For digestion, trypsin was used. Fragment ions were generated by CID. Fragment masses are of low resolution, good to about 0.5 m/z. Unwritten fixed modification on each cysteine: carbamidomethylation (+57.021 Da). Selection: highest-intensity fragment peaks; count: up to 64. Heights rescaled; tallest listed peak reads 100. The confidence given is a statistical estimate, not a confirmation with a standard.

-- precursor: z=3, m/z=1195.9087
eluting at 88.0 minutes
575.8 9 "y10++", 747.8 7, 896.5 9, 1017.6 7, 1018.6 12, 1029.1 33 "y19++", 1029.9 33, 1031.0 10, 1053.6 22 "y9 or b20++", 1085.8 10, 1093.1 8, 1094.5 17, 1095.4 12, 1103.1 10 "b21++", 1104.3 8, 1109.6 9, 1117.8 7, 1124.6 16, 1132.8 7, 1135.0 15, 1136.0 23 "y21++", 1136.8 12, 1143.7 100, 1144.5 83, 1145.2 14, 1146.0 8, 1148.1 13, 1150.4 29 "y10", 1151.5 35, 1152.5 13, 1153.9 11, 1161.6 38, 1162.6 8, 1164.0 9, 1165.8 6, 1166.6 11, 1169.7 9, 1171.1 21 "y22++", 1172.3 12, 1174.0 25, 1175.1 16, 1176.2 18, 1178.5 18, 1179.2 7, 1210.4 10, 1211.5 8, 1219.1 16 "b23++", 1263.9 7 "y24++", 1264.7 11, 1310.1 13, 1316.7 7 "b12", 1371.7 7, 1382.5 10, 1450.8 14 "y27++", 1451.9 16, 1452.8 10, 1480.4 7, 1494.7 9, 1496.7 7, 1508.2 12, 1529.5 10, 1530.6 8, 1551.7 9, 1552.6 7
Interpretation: CLGELICTLNAANVPAGTEVVCAPPTAYIDFAR plus a sodium ion in place of a proton (+21.982 Da), site not determined (40%) or anything else (60%)